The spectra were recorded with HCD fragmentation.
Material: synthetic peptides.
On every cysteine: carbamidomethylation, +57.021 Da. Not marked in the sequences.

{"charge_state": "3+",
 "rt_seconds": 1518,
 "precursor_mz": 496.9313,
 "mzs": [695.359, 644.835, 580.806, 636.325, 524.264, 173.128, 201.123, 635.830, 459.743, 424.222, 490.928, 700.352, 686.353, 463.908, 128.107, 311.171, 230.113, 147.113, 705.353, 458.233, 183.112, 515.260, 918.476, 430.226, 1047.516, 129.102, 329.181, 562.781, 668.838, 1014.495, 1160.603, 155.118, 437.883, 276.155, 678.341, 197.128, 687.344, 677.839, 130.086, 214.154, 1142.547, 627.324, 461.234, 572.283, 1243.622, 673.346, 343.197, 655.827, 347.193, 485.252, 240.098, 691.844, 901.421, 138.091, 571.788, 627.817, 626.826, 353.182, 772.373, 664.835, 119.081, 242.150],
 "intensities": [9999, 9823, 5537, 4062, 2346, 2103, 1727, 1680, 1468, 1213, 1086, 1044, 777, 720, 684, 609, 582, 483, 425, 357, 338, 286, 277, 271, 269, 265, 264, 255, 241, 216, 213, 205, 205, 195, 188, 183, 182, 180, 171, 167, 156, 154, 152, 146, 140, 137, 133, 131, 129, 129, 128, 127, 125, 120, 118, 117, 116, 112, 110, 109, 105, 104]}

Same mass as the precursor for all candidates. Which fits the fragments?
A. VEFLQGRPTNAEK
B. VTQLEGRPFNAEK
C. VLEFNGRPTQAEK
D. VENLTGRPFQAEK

Option B: VTQLEGRPFNAEK. The b and y ion matches total 5 for A, 16 for B, 5 for C and 4 for D.

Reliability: 99%
Marked peaks: y12²⁺ = 695.36, y11²⁺ = 644.84, y10²⁺ = 580.81, y11-NH3²⁺ = 636.33, y9²⁺ = 524.26, a2 = 173.13, b2 = 201.12, y11-H2O²⁺ = 635.83, y8²⁺ = 459.74, precursor-H2O³⁺ = 490.93, y12-H2O²⁺ = 686.35, y12³⁺ = 463.91, b3-H2O = 311.17, int TQ = 230.11, y1 = 147.11, y6 = 705.35, b2-H2O = 183.11, y9-H2O²⁺ = 515.26, y8 = 918.48, y11³⁺ = 430.23, y9 = 1047.52, y1-H2O = 129.10, b3 = 329.18, y10 = 1160.60, y2 = 276.16, y6-H2O = 687.34, y1-NH3 = 130.09, int QL-CO = 214.15, y4 = 461.23, int TQL = 343.20, y3 = 347.19, y6²⁺ = 353.18, int QL = 242.15